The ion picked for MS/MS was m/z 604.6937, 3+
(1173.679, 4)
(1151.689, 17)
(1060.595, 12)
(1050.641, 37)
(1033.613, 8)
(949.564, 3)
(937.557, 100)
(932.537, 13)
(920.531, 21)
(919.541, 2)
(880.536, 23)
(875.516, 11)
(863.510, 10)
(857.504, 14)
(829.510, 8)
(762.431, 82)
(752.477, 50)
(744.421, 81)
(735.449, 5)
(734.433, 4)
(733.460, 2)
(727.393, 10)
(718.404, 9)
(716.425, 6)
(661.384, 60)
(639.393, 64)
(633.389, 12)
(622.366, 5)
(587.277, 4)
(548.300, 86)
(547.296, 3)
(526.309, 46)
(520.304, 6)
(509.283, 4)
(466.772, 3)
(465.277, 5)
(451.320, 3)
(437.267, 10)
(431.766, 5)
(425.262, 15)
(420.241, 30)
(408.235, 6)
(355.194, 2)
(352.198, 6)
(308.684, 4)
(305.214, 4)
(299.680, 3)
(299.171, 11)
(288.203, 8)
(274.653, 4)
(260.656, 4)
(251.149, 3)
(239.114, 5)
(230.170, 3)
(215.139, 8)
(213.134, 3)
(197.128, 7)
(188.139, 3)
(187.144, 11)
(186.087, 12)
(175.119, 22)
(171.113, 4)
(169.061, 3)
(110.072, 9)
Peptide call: [TMTpro]-DQLTLGQLLTHLR (confident)
Modified residues: a TMTpro tag on the N-terminus; Calculated monoisotopic mass: 1811.0590 Da; Share of listed intensity explained: 91%; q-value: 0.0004; Protein match: TNF receptor-associated factor (TRAF3, A0A9F2QYD1); Residues whose order the peaks leave open: none
Peak identities: 175.119 [y1 +R], 288.203 [y2 +L], 425.262 [y3 +H], 213.134 [y3^2], 526.309 [y4 +T], 639.393 [y5 +L], 752.477 [y6 +L], 880.536 [y7 +Q], 937.557 [y8 +G], 1050.641 [y9 +L], 1151.689 [y10 +T], 420.241 [b1 +[TMTpro]-D], 548.300 [b2 +Q], 661.384 [b3 +L], 762.431 [b4 +T], 875.516 [b5 +L], 932.537 [b6 +G], 1060.595 [b7 +Q], 1173.679 [b8 +L], 408.235 [y3-NH3], 509.283 [y4-NH3], 622.366 [y5-NH3], 735.449 [y6-NH3], 863.510 [y7-NH3], 431.766 [y7-H2O^2], 919.541 [y8-H2O], 920.531 [y8-NH3], 1033.613 [y9-NH3], 744.421 [b4-H2O], 857.504 [b5-H2O], 520.304 [a2], 633.389 [a3], 734.433 [a4], 171.113 [internal LG], 186.087 [internal GQ], 187.144 [internal LT-CO], 197.128 [internal LT-H2O], 215.139 [internal LT], 239.114 [internal TH], 251.149 [internal HL], 299.171 [internal LGQ], 352.198 [internal LTH], 110.072 [H immonium], 305.214 [intact tag]

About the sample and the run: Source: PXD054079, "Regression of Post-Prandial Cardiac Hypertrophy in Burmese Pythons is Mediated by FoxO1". Biological source: Python bivittatus. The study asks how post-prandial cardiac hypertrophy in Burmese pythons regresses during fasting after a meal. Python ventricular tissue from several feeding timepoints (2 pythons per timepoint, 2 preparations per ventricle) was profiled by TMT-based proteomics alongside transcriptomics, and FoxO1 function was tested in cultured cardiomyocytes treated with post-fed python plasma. Conditions of this sample: material: heart ventricle tissue; mixed: pooled feeding timepoints (TMT multiplex). Cleavage enzyme: trypsin. The mass spectrometer was Q Exactive HF-X. Note that fragments of known charge are reported as if singly charged.